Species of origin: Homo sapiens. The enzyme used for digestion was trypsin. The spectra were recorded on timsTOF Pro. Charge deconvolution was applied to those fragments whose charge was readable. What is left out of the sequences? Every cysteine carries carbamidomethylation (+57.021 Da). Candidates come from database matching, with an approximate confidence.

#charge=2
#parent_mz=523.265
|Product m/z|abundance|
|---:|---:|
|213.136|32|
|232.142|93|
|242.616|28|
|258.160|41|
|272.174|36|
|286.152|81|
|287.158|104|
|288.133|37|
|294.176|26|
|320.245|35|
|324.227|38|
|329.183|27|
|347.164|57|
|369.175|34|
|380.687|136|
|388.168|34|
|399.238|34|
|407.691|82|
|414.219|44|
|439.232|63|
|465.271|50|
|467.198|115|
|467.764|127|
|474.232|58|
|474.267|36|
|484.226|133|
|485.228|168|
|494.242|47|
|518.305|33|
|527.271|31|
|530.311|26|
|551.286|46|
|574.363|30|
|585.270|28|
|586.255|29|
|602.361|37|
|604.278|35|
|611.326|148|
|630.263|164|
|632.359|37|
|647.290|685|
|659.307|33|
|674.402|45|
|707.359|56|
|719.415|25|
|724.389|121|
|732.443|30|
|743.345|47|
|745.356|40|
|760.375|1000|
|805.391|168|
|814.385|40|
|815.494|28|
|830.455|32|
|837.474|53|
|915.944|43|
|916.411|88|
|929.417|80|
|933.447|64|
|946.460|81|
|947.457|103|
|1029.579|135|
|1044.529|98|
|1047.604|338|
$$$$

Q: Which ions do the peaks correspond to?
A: y2 +GR = 232.142, y3 +D = 347.164, y4 +H = 484.226, y4 2+ = 242.616, y5 +Y = 647.290, y6 +L = 760.375, y6 2+ = 380.687, y7 +W = 946.460, b2 +VW = 286.152, b3 +L = 399.238, b6 +YHD = 814.385, b6 2+ = 407.691, y4-NH3 = 467.198, y5-NH3 = 630.263, y6-NH3 = 743.345, y7-NH3 = 929.417, a2 = 258.160

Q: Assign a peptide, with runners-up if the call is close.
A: VWLYHDGR
Assignment confidence: 0.99

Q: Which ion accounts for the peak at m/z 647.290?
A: The ion y5 gives the peak at m/z 647.290; it corresponds to the last 5 residues (YHDGR), charge 1+.

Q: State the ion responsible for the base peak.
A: Peak at m/z 760.375, assigned y6: the last 6 residues (LYHDGR), charge 1+.

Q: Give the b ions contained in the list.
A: b2, b3 and b6.

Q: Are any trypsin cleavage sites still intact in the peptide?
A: No site was missed.